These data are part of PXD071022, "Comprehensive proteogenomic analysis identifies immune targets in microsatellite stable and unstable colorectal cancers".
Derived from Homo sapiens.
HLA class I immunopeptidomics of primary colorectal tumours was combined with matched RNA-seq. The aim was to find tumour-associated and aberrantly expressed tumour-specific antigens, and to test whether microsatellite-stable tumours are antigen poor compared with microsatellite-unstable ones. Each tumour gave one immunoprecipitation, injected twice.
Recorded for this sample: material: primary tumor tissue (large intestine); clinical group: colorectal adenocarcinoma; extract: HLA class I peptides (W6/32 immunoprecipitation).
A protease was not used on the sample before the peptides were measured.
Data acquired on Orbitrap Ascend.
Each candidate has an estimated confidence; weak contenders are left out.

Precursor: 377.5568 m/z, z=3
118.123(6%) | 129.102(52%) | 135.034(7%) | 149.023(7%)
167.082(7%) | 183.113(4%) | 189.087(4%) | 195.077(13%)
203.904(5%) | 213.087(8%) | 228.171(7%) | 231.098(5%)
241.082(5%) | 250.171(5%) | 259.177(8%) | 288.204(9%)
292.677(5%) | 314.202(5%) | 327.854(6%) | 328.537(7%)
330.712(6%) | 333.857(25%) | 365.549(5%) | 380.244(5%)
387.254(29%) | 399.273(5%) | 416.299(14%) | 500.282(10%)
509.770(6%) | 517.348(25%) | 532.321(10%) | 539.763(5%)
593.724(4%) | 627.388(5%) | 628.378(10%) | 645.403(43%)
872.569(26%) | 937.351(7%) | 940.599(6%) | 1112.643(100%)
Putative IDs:
  EEVKQTKRL	99%
Precursor error: +2.7 ppm
Matched intensity: 40%
Backbone bonds with an ion: 7 of 8
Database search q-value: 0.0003
Residues the ladder does not order: none
Fragment matches: y2 +RL = 288.204, y3 +K = 416.299, y4 +T = 517.348, y4²⁺ = 259.177, y5 +Q = 645.403, y6²⁺ +K = 387.254, y7 +V = 872.569, b8²⁺ = 500.282, y3-NH3 = 399.273, y4-H2O²⁺ = 250.171, y5-H2O = 627.388, y5-NH3 = 628.378, y5-H2O²⁺ = 314.202, b2-H2O = 241.082, a2 = 231.098